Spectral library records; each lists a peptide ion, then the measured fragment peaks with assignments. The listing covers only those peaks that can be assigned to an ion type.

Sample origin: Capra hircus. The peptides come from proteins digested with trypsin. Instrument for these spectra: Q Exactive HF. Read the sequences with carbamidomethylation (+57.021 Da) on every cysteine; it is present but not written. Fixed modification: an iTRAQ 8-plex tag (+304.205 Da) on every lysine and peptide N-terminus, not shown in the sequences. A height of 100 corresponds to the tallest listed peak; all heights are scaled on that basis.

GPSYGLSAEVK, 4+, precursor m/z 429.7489
<peaks>
mz 102.055 intens 44 [immonium E]
mz 131.082 intens 18 [int. SA-CO]
mz 136.076 intens 85 [immonium Y]
mz 143.118 intens 12 [int. GL-CO]
mz 159.077 intens 19 [int. SA]
mz 171.113 intens 6 [int. GL]
mz 226.161 intens 6 [y1++]
mz 288.119 intens 7 [int. SAE]
mz 305.210 intens 17 [whole tag]
mz 362.229 intens 82 [b1+]
mz 451.314 intens 100 [y1+]
mz 518.321 intens 6 [a3+]
mz 528.303 intens 26 [b3-H2O+]
mz 546.314 intens 32 [b3+]
mz 550.375 intens 20 [y2+]
mz 679.435 intens 5 [y3+]
mz 709.376 intens 13 [b4+]
mz 748.393 intens 13 [b5-H2O+]
mz 766.400 intens 51 [b5+]
mz 879.492 intens 6 [b6+]
mz 948.501 intens 9 [b7-H2O+]
</peaks>
Confidence: 99%

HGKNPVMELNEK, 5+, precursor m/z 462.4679
<peaks>
mz 102.055 intens 29 [immonium E]
mz 104.053 intens 20 [immonium M]
mz 110.071 intens 62 [immonium H]
mz 169.133 intens 11 [int. PV-CO]
mz 197.129 intens 9 [int. PV]
mz 221.638 intens 15 [b1++]
mz 250.148 intens 4 [b2++]
mz 311.200 intens 5 [b3+++]
mz 349.215 intens 100 [b4+++]
mz 381.566 intens 52 [b5+++]
mz 414.588 intens 22 [b6+++]
mz 442.268 intens 11 [b1+]
mz 451.315 intens 39 [y1+]
mz 458.272 intens 4 [b7+++]
mz 466.296 intens 5 [b3++]
mz 501.281 intens 5 [b8+++]
mz 523.320 intens 41 [b4++]
mz 562.343 intens 7 [y2-H2O+]
mz 571.847 intens 4 [b5++]
mz 580.359 intens 7 [y2+]
mz 604.367 intens 7 [int. GKN]
mz 621.377 intens 11 [b6++]
mz 751.410 intens 5 [b8++]
</peaks>
Confidence: 99%

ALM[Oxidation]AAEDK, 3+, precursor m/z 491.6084
<peaks>
mz 102.055 intens 10 [immonium E]
mz 143.081 intens 5 [int. AA]
mz 173.093 intens 6 [int. AE-CO]
mz 201.087 intens 3 [int. AE]
mz 305.209 intens 15 [whole tag]
mz 348.252 intens 4 [a1+]
mz 376.246 intens 69 [b1+]
mz 451.314 intens 28 [y1+]
mz 461.340 intens 9 [a2+]
mz 489.329 intens 100 [b2+]
mz 566.341 intens 15 [y2+]
mz 572.366 intens 8 [b3-CH4SO+]
mz 636.365 intens 28 [b3+]
mz 677.374 intens 7 [y3-H2O+]
mz 695.382 intens 9 [y3+]
mz 707.406 intens 10 [b4+]
</peaks>
Confidence: 99%

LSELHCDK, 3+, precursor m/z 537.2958
<peaks>
mz 102.055 intens 6 [immonium E]
mz 110.071 intens 100 [immonium H]
mz 133.043 intens 4 [immonium C(cam)]
mz 432.219 intens 7 [y4++]
mz 442.762 intens 2 [b5++]
mz 451.316 intens 14 [y1+]
mz 487.316 intens 3 [b2-H2O+]
mz 505.327 intens 2 [b2+]
mz 566.344 intens 6 [y2+]
mz 606.376 intens 6 [a3+]
mz 634.369 intens 16 [b3+]
mz 719.461 intens 6 [a4+]
mz 726.373 intens 14 [y3+]
mz 747.453 intens 9 [b4+]
mz 863.438 intens 2 [y4+]
</peaks>
Confidence: 99%

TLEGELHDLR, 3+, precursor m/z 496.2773
<peaks>
mz 102.055 intens 52 [immonium E]
mz 110.071 intens 68 [immonium H]
mz 158.093 intens 6 [y1-NH3+]
mz 159.076 intens 4 [int. EG-CO]
mz 175.119 intens 32 [y1+]
mz 187.072 intens 6 [int. EG]
mz 215.140 intens 6 [int. LE-CO]
mz 243.134 intens 4 [int. LE]
mz 251.151 intens 7 [int. LH]
mz 253.093 intens 17 [int. HD]
mz 270.648 intens 35 [y4++]
mz 288.203 intens 100 [y2+]
mz 327.192 intens 4 [y5++]
mz 366.177 intens 8 [int. LHD]
mz 403.230 intens 25 [y3+]
mz 406.257 intens 40 [b1+]
mz 491.348 intens 7 [a2+]
mz 501.331 intens 7 [b2-H2O+]
mz 519.341 intens 22 [b2+]
mz 523.264 intens 5 [y4-NH3+]
mz 540.289 intens 25 [y4+]
mz 648.386 intens 10 [b3+]
mz 653.373 intens 16 [y5+]
mz 705.404 intens 16 [b4+]
mz 782.411 intens 4 [y6+]
mz 806.454 intens 6 [a5+]
mz 834.447 intens 14 [b5+]
mz 839.435 intens 19 [y7+]
mz 950.475 intens 4 [y8-H2O+]
mz 968.474 intens 9 [y8+]
</peaks>
Confidence: 99%